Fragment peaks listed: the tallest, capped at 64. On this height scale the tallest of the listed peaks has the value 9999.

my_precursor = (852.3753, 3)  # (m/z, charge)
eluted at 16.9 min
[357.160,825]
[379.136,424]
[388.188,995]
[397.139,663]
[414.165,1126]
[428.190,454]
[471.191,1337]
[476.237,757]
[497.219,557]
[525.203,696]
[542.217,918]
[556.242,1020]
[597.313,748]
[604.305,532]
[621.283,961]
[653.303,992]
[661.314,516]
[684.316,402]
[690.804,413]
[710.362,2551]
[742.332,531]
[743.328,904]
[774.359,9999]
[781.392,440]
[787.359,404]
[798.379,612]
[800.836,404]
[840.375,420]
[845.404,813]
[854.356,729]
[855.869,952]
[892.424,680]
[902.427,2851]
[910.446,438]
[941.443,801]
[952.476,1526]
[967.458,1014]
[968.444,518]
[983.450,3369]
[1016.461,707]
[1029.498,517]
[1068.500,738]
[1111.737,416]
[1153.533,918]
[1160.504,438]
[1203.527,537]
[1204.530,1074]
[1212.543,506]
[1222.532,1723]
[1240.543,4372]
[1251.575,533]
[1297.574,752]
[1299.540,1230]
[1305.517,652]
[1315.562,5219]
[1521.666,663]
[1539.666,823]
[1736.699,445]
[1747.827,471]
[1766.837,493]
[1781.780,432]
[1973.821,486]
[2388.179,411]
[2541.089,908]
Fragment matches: 414.165 P[+15.9949]GEN internal; 476.237 y_4; 556.242 b_7; 597.313 y_6-CH4SO; 661.314 y_6; 710.362 y_7-CH4SO; 774.359 y_7; 845.404 y_8; 855.869 b_19++; 902.427 y_9; 983.450 b_11; 1016.461 y_10; 1153.533 b_13; 1222.532 b_14-H2O; 1240.543 b_14; 1251.575 y_13-CH4SO; 1297.574 y_13-H2O; 1315.562 y_13; 1521.666 b_17-H2O; 1539.666 b_17; 1781.780 b_20
Match: GDTGPAGP[+15.9949]KGEP[+15.9949]GSP[+15.9949]GENGAP[+15.9949]GQM[+15.9949]GPR
P(correct): 0.20
Also possible: GDTGPAGP[+15.9949]KGEP[+15.9949]GSP[+15.9949]GENGAP[+15.9949]GQMGP[+15.9949]R (0.10)
These differ only in where the modification sits.
Precursor neutral mass: 2554.104 Da

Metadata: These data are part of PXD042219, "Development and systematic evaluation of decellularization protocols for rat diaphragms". Source species: Rattus norvegicus. About 5 mg decellularized diaphragm tissue was homogenized and lyophilized, then digested by filter-aided sample preparation (FASP). Nano-LC (UltiMate 3000) coupled to an ESI-QTOF Impact II mass spectrometer. Digestion enzyme: trypsin. The peptides were measured on impact II.